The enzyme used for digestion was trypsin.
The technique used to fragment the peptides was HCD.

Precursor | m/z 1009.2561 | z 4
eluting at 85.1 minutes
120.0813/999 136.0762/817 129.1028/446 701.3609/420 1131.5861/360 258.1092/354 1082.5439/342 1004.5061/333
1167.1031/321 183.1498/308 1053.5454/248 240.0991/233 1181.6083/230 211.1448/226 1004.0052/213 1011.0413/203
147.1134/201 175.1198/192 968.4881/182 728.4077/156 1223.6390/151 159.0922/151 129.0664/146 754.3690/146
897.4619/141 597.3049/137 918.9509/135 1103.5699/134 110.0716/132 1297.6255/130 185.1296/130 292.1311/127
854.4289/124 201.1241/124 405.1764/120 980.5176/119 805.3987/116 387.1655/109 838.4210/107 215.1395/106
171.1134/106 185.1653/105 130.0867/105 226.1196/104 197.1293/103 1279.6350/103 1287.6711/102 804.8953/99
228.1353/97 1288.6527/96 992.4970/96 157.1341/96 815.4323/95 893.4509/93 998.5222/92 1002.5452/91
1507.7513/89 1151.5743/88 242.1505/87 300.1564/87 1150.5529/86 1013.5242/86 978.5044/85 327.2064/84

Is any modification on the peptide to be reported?
None to report.

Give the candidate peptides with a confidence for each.
  EQFPILSYGDFYQLAGVVAVEVTGGPDVPFHPGREDK, secure

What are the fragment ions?
Imm-F = 120.0813, Imm-Y = 136.0762, y1-H2O = 129.1028, y6 = 701.3609, y22++ = 1131.5861, b2 = 258.1092, y9 = 1082.5439, y19++ 13C = 1004.5061, y23++ = 1167.1031, int PI-CO = 183.1498, y20++ = 1053.5454, b2-H2O = 240.0991, y10 = 1181.6083, int PI = 211.1448, y19++ = 1004.0052, y1 = 147.1134, y18++ = 968.4881, b6 = 728.4077, y24++ = 1223.6390, int AG = 129.0664, y14++ = 754.3690, b5-H2O = 597.3049, y17++ = 918.9509, Imm-H = 110.0716, b11 = 1297.6255, int LA = 185.1296, int YQ = 292.1311, y16++ = 854.4289, int LS = 201.1241, b3 = 405.1764, y15++ 13C = 805.3987, b3-H2O = 387.1655, y7 = 838.4210, int VA = 171.1134, y1-NH3 = 130.0867, int VP = 197.1293, y25++ = 1287.6711, y15++ = 804.8953, int AGV = 228.1353, int LA-CO = 157.1341, b7 = 815.4323, y14 = 1507.7513, int QL = 242.1505, int AVE = 300.1564, b10 = 1150.5529, b8 = 978.5044, int AGVV = 327.2064

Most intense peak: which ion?
The signal at m/z 120.0813 corresponds to Imm-F, namely the immonium ion of phenylalanine.

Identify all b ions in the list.
b2, b3, b6, b7, b8, b10 and b11.

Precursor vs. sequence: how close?
We calculate m/z 1009.2547, so the error is +1.4 ppm.